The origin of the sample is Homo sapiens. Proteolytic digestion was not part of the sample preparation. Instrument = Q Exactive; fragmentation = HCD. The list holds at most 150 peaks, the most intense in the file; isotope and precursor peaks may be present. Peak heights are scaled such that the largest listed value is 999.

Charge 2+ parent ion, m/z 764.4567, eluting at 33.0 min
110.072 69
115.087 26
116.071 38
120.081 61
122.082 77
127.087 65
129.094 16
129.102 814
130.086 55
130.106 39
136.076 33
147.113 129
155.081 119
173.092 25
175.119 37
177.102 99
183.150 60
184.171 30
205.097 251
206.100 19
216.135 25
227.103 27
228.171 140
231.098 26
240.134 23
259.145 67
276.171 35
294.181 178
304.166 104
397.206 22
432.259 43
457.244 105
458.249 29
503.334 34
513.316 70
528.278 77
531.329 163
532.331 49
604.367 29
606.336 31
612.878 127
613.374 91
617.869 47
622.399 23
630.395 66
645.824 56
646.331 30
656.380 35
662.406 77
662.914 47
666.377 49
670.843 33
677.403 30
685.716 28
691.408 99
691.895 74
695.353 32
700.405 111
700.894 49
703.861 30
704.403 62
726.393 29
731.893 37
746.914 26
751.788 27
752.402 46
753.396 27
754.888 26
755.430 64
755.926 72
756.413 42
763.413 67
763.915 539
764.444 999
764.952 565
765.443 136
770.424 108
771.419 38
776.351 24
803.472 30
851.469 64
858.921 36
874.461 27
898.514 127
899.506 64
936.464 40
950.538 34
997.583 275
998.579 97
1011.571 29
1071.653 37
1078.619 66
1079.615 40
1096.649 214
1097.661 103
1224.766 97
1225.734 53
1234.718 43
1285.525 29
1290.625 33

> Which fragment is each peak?
m/z 147.11: y1
m/z 294.18: y2
m/z 457.24: y3
m/z 528.28: y4
m/z 656.38: y5
m/z 770.42: y6
m/z 898.51: y7
m/z 997.58: y8
m/z 1096.65: y9
m/z 612.88: y10^2
m/z 662.41: y11^2
m/z 205.10: b2
m/z 304.17: b3
m/z 432.26: b4
m/z 531.33: b5
m/z 630.40: b6
m/z 1071.65: b10
m/z 1234.72: b11
m/z 617.87: b11^2
m/z 691.41: b12^2
m/z 129.10: y1-H2O
m/z 130.09: y1-NH3
m/z 604.37: y10-NH3^2
m/z 513.32: b5-H2O
m/z 177.10: a2
m/z 276.17: a3
m/z 503.33: a5
m/z 228.17: internal-VK
m/z 120.08: immonium F
m/z 136.08: immonium Y
m/z 130.11: y1-H2O 13C
m/z 206.10: b2 13C
m/z 458.25: y3 13C
m/z 532.33: b5 13C
m/z 613.37: y10^2 13C
m/z 998.58: y8 13C
m/z 1097.66: y9 13C

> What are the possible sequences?
GFVKVVKNKAYFK
Confidence in the match: confident

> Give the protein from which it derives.
Large ribosomal subunit protein uL18 (RPL5, P46777), residues 2 to 14.

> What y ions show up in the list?
y1, y2, y3, y4, y5, y6, y7, y8, y9, y10 and y11.

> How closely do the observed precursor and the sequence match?
+1.0 ppm, based on a calculated m/z of 764.4559.

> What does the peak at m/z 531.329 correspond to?
The signal at m/z 531.329 is annotated b5: the first 5 residues (GFVKV), charge 1+.